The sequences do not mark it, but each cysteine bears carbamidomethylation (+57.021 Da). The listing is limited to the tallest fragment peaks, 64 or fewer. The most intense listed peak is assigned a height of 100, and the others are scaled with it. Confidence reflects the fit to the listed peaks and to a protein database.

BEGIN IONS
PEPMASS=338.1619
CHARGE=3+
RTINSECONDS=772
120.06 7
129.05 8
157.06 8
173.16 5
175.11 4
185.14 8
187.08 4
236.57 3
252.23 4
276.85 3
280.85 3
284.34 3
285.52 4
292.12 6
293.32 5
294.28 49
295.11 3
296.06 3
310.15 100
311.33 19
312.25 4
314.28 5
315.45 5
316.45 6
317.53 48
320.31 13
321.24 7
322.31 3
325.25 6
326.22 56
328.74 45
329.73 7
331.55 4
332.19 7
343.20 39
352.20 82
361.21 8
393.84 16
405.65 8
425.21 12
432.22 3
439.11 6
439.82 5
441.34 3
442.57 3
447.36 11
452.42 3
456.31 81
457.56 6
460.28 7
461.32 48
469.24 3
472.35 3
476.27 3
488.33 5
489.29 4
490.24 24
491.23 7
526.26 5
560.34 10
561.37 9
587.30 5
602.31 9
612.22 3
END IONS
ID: TTHFTDYK (prob. 95%)
PTMs: none; Calculated monoisotopic mass: 1011.4662 Da; Explained intensity: 41%; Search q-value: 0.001; Protein: Pyridoxal 5'-phosphate synthase subunit PdxS (pdxS, P37527); Protein positions: 255-262; Cleavage: one end was not made by the enzyme
Assigned peaks: 120.06 = immonium F | 129.05 = y1-H2O | 175.11 = a2 | 185.14 = b2-H2O | 310.15 = y2 | 343.20 = b6-H2O(2+) | 352.20 = b6(2+) | 405.65 = y6(2+) | 425.21 = y3 | 447.36 = y7-H2O(2+) | 456.31 = y7(2+) | 526.26 = y4

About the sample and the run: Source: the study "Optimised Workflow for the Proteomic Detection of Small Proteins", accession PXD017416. Organism of origin: Bacillus subtilis subsp. subtilis str. 168. Conditions of this sample: strain: 168 trp+; material: cells (intracellular proteins); extract: Arg-C digest; method: LTQ Orbitrap Elite, CID. Fragmentation used: CID. Low-resolution MS/MS; allow 0.5 m/z on fragment masses.